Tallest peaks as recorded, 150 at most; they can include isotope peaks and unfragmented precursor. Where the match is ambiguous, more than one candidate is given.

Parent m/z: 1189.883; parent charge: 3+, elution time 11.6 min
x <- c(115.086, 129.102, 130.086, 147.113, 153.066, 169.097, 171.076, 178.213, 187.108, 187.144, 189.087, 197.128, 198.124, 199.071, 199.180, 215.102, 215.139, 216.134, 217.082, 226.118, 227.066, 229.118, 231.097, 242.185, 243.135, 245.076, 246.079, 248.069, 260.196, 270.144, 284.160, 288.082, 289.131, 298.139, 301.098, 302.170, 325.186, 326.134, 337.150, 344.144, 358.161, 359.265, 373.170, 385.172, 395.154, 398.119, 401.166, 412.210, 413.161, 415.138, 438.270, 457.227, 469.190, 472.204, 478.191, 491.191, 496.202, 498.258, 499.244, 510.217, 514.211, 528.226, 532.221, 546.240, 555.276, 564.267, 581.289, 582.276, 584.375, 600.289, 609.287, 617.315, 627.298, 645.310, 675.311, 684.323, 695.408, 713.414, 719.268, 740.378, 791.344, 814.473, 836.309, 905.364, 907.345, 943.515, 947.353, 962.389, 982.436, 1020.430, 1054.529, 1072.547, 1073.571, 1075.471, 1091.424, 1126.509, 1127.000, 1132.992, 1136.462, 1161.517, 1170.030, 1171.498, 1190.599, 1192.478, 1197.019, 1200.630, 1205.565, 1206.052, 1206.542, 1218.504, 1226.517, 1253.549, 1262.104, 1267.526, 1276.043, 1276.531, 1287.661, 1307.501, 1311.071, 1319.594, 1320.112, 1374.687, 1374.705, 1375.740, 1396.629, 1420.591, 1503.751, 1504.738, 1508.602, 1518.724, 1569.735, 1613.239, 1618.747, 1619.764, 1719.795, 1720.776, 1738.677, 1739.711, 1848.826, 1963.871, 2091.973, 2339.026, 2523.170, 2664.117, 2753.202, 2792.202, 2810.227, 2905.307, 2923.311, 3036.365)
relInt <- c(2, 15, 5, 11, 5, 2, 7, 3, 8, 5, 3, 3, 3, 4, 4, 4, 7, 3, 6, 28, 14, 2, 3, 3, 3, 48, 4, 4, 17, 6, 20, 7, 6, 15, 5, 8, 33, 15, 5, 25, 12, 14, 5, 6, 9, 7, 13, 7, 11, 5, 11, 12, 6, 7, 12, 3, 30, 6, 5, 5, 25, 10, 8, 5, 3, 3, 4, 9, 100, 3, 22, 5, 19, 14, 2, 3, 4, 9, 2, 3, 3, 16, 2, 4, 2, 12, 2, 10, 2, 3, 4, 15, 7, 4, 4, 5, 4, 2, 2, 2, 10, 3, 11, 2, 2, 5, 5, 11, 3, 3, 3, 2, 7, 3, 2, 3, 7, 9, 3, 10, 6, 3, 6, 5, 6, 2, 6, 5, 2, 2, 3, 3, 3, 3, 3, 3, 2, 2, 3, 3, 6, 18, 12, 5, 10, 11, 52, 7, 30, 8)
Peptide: EDVSTLIGDDLASC(+57.02)KDETDESSKEETEPQVLK (firm, 99%)
Monoisotopic mass: 3566.6305 Da | Intensity explained: 69% | Bond coverage: 28 of 31 | Neutral mass: 3566.627 Da | Stretches of unproven order: E1-D2, S4-T5, P28-Q29
Ion assignments: y1-H2O = 129.10 | y1-NH3 = 130.09 | y1 = 147.11 | internal VS-H2O = 169.10 | internal ST-H2O = 171.08 | internal VS = 187.11 | internal TL-CO = 187.14 | internal ST = 189.09 | internal TL-H2O = 197.13 | internal PQ-CO = 198.12 | internal DV = 215.10 | internal TL = 215.14 | internal SK = 216.13 | a2 = 217.08 | internal PQ = 226.12 | b2-H2O = 227.07 | internal DL = 229.12 | internal ET = 231.10 | y2-H2O = 242.19 | b2 = 245.08 | b2 iso1 = 246.08 | internal SC(+57.02) = 248.07 | y2 = 260.20 | internal STL-H2O = 284.16 | internal GDD = 288.08 | internal C(+57.02)K = 289.13 | internal STL = 302.17 | internal PQV = 325.19 | b3-H2O = 326.13 | b3 = 344.14 | y3 = 359.27 | internal KDE = 373.17 | internal IGDD = 401.17 | b4-H2O = 413.16 | internal PQVL = 438.27 | internal SC(+57.02)KD = 491.19 | b5-H2O = 514.21 | b5 = 532.22 | y5 = 584.38 | a6 = 617.32 | b6-H2O = 627.30 | b6 = 645.31 | y6-H2O = 695.41 | y6 = 713.41 | b7-H2O = 740.38 | y7 = 814.47 | y8 = 943.52 | y17++ = 982.44 | y9-H2O = 1054.53 | y9 = 1072.55 | y19++ = 1126.51 | y20-NH3++ = 1161.52 | y20++ = 1170.03 | y21-NH3++ = 1197.02 | y10 = 1200.63 | y21++ = 1205.57 | y22++ = 1262.10 | y11 = 1287.66 | y23-NH3++ = 1311.07 | y23++ = 1319.59 | y12 = 1374.71 | y25-H2O++ = 1396.63 | y13 = 1503.75 | y27++ = 1518.72 | y14 = 1618.75 | y14 iso1 = 1619.76 | b16 = 1719.80 | b17 = 1848.83 | y17 = 1963.87 | y18 = 2091.97 | y20 = 2339.03 | y22 = 2523.17 | y24 = 2753.20 | y25-H2O = 2792.20 | y25 = 2810.23 | y26-H2O = 2905.31 | y26 = 2923.31 | y27 = 3036.37

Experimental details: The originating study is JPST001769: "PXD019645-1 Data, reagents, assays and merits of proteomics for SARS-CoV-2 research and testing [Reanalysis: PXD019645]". Cleavage enzyme: trypsin. The mass spectrometer was Orbitrap Fusion Lumos.